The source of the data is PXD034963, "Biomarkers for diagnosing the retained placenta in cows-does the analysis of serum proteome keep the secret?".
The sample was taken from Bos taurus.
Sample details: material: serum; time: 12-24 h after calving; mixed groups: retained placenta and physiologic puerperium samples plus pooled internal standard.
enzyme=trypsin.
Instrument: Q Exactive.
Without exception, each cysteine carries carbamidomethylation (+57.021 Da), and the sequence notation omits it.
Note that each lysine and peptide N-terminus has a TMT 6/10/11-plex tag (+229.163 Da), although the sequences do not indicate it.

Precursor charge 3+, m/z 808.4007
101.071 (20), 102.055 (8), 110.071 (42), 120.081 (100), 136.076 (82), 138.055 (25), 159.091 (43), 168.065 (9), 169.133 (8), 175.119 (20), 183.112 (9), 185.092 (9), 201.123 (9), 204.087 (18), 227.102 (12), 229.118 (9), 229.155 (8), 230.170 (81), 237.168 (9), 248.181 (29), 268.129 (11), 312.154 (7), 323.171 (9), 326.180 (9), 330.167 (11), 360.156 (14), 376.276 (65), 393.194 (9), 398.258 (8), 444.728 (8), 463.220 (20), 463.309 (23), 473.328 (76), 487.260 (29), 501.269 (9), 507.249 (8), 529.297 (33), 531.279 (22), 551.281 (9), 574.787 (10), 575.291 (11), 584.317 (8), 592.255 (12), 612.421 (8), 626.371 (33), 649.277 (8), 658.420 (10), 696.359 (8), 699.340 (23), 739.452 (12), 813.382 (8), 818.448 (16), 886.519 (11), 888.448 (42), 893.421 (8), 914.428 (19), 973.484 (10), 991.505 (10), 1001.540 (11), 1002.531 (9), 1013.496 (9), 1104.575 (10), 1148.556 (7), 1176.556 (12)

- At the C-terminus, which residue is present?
  Arginine (R)

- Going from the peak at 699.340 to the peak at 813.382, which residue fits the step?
  The spacing of 114.042 matches asparagine (N), whose residue mass is 114.043.

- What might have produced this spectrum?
  1. PAMPFDLM[Oxidation]VYVTNPDGSPAR	very strong, 99%

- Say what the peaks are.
  120.081	F immonium
136.076	Y immonium
175.119	y1
230.170	whole tag
326.180	y3-NH3
360.156	int. PFD
398.258	b2
487.260	y5
507.249	y10 2+
529.297	b3
699.340	y7
813.382	y8
888.448	b6
914.428	y9
1001.540	b7
1013.496	y10
1148.556	b8
1176.556	y11

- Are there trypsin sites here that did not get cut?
  Zero missed sites.